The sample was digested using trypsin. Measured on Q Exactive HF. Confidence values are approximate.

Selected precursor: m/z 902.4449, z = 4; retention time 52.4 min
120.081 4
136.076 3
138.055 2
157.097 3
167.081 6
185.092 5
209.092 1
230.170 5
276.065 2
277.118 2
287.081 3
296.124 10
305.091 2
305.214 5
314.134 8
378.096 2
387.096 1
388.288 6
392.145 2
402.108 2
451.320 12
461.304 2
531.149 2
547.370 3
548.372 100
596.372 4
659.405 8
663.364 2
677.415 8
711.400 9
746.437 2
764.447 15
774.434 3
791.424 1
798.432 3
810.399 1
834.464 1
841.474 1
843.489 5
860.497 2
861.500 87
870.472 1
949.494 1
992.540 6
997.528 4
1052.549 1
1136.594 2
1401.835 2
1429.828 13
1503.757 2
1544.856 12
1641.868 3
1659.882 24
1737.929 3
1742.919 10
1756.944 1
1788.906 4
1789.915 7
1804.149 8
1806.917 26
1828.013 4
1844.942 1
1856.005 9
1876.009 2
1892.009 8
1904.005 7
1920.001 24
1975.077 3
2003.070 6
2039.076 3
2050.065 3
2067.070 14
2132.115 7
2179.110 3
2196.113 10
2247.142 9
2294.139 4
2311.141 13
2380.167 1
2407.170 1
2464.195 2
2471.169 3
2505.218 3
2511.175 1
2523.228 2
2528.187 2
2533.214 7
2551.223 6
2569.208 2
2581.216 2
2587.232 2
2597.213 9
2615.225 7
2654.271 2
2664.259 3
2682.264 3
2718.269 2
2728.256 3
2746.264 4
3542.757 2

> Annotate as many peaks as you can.
y1 +K(tmtpro) = 451.320, y2 +P = 548.372, y3 +E = 677.415, y4 +S = 764.447, y5 +P = 861.500, y6 +M = 992.540, y8 +GS = 1136.594, b2 +YK(tmtpro) = 596.372, b3 +D = 711.400, b4 +S = 798.432, b6 +AQ = 997.528, b7 +K(tmtpro) = 1429.828, b8 +D = 1544.856, b9 +D = 1659.882, b10 +M(ox) = 1806.917, b11 +I = 1920.001, b12 +F = 2067.070, b13 +E = 2196.113, b14 +D = 2311.141, b15 +C(cam) = 2471.169, b16 +G = 2528.187, b17 +S = 2615.225, b18 +M = 2746.264, y3-H2O = 659.405, y4-H2O = 746.437, y5-H2O = 843.489, b9-H2O = 1641.868, b10-CH4SO = 1742.919, b10-H2O = 1788.906, b11-CH4SO = 1856.005, b12-CH4SO = 2003.070, b13-CH4SO = 2132.115, b14-CH4SO = 2247.142, b15-CH4SO = 2407.170, b16-CH4SO = 2464.195, b16-NH3 = 2511.175, b17-CH4SO = 2551.223, b17-H2O = 2597.213, b18-CH4SO = 2682.264, b18-H2O = 2728.256, a7 = 1401.835, a11 = 1892.009, a12 = 2039.076, a17 = 2587.232, a18 = 2718.269, internal-PS-CO = 157.097, internal-PS-H2O = 167.081, internal-PS = 185.092, internal-DC(cam) = 276.065, internal-FE = 277.118, internal-C(cam)GS-H2O = 287.081, internal-PSE-H2O = 296.124, internal-C(cam)GS = 305.091, internal-PSE = 314.134, internal-DDM(ox) = 378.096, internal-FED = 392.145, internal-K(tmtpro)DD = 663.364, internal-QK(tmtpro)DD = 791.424, internal-K(tmtpro)DDM(ox) = 810.399, imm F = 120.081, imm Y = 136.076, cleaved tag = 305.214, b10-H2O iso1 = 1789.915

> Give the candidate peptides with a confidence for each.
YK(tmtpro)DSAQK(tmtpro)DDM(ox)IFEDC(cam)GSMPSEPK(tmtpro) (confidence 99%)

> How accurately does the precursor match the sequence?
Taking 902.4450 as the calculated m/z, the error equals -0.1 ppm.

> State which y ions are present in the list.
y1, y2, y3, y4, y5, y6 and y8.

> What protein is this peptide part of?
Sodium/potassium-transporting ATPase subunit beta-1 (Atp1b1, P07340), residues 112 to 134.